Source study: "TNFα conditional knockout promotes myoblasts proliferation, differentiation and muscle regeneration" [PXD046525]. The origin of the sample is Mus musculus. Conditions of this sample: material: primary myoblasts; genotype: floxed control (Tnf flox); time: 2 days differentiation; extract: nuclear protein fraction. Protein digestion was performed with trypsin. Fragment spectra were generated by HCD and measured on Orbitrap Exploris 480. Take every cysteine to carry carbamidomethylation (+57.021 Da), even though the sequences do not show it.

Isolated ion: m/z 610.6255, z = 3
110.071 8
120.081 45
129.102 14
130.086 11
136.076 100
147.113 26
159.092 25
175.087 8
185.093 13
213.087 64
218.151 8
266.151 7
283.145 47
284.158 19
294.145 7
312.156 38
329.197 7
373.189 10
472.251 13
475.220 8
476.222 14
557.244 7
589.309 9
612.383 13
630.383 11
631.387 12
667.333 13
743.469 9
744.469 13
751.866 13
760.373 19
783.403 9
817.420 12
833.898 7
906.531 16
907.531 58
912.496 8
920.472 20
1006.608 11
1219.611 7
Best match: YFWNDAIHNFDFLK (prob. 0.99)
Modified residues: none
Precursor mass error: -1.4 ppm
Intensity explained: 48%
Bond coverage: 7 of 13
From protein: Polyamine-transporting ATPase 13A3 (Atp13a3, Q5XF89)
Residues: 143-156
Organism: Mus musculus
Precursor neutral mass: 1828.855 Da
Assignments: 147.11 y1, 783.40 y6, 920.47 y7, 1219.61 y10, 667.33 y11(2+), 760.37 y12(2+), 833.90 y13(2+), 129.10 y1-H2O, 130.09 y1-NH3, 751.87 y12-NH3(2+), 283.15 a2, 110.07 H immonium, 120.08 F immonium, 136.08 Y immonium, 159.09 W immonium